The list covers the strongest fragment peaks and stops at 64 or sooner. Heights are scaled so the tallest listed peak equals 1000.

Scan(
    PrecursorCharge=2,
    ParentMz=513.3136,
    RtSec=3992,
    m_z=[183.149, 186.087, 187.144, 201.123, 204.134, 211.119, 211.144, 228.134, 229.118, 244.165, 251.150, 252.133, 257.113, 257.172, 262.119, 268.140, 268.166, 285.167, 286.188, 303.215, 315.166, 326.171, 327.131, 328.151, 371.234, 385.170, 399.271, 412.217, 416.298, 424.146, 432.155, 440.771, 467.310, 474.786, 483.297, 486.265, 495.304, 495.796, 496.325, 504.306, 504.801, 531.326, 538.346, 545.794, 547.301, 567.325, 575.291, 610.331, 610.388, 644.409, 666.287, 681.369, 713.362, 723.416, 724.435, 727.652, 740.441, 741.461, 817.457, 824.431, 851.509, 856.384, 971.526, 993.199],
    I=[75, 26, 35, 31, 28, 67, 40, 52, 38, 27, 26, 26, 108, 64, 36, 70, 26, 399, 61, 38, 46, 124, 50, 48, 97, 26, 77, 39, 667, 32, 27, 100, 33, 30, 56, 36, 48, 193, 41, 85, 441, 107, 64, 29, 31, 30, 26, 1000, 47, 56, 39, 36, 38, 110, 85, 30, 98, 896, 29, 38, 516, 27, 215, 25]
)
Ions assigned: 303.215 [y2], 416.298 [y3], 531.326 [y4], 644.409 [y5], 741.461 [y6], 371.234 [y6²⁺], 285.167 [b3], 495.304 [b5], 610.331 [b6], 723.416 [b7], 851.509 [b8], 286.188 [y2-NH3], 399.271 [y3-NH3], 724.435 [y6-NH3], 440.771 [y7-NH3²⁺], 268.140 [b3-NH3], 257.172 [a3], 467.310 [a5], 504.306 [precursor-H2O²⁺], 504.801 [precursor-NH3²⁺], 183.149 [internal PI-CO], 201.123 [internal ID-CO], 211.144 [internal PI], 229.118 [internal ID], 326.171 [internal PID]
Assignment: GARPIDLKR
Certainty: secure
Also possible: nothing close
Molecular formula: C44H80N16O12 | Precursor mass error: -1.5 ppm | Share of listed intensity explained: 74% | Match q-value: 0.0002 | Protein match: Chaperonin GroEL (groEL, Q8KF02) | Location: 110-118 | Neutral mass: 1024.613 Da | Order taken from the database: G1-R3

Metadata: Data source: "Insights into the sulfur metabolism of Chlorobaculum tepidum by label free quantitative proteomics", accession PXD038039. The origin of the sample is Chlorobaculum tepidum TLS. Experimental condition: material: whole cell lysate; time: 40 hours post incubation. Proteins were subjected to digestion with trypsin. Peptides were fragmented with HCD.